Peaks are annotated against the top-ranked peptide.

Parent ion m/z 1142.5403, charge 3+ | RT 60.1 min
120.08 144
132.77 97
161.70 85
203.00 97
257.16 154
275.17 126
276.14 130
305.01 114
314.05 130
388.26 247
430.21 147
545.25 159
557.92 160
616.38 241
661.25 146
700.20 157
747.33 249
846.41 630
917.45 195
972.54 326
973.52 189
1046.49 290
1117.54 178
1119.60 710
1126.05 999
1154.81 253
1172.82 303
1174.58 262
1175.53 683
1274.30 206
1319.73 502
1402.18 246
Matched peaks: 120.08 [immonium F] | 257.16 [y2-H2O+] | 275.17 [y2+] | 276.14 [b2+] | 388.26 [y3+] | 430.21 [internal PGFQ] | 616.38 [y5+] | 747.33 [b6+] | 846.41 [b7+] | 917.45 [b8+] | 972.54 [y8+] | 1046.49 [b9+] | 1117.54 [y19-NH3++] | 1119.60 [y9+] | 1126.05 [y19++] | 1175.53 [b10+] | 1319.73 [y11+]
Rank 1: M(+15.99)KEDQVVAEEPGFQDEEESLFQDIDLLQK - probable
Theoretical neutral mass: 3424.5868 Da | Precursor mass error: +3.6 ppm | Taxon: Homo sapiens | Observed mass: 3424.599 Da

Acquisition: The specimen is from Homo sapiens. Protein cleavage by trypsin. Precursor fragmentation: HCD.